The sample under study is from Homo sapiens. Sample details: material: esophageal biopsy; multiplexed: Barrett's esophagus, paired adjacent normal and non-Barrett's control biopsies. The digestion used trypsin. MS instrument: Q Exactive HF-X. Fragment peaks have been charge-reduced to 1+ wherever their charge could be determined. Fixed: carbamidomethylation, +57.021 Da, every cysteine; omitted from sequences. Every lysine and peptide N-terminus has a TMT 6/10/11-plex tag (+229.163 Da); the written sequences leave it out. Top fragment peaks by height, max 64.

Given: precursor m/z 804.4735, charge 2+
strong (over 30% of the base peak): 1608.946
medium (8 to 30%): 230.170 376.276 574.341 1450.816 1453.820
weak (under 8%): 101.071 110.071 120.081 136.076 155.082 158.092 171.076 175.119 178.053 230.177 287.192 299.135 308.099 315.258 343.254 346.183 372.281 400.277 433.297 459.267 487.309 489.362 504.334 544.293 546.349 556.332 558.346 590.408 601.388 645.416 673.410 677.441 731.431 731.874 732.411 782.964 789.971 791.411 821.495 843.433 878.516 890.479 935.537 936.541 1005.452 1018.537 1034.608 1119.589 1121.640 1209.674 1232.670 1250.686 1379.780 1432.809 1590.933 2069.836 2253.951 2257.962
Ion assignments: {"cleaved tag": 230.17, "b1": 287.19, "a2": 372.28, "y1": 376.28, "b2": 400.28, "y8-18^2": 459.27, "b3": 487.31, "y2": 489.36, "a4": 546.35, "b4-18": 556.33, "b4": 574.34, "y3": 590.41, "a5": 645.42, "b5": 673.41, "y4": 677.44, "y6": 821.50, "y7": 878.52, "y8": 935.54, "b10": 1018.54, "y9": 1034.61, "b11": 1119.59, "y10": 1121.64, "b12": 1232.67}
Plausible peptides:
  GLSSVGGGSSTIK (high, 99%)
PTMs: only the fixed ones | Elemental formula: C63[13C]8H124N16[15N]2O23 | Calculated monoisotopic mass: 1606.9296 Da | Error: +1.8 ppm | Share of listed intensity explained: 30% | Cleavages seen: 11 of 12 | Order taken from the database: G8-S9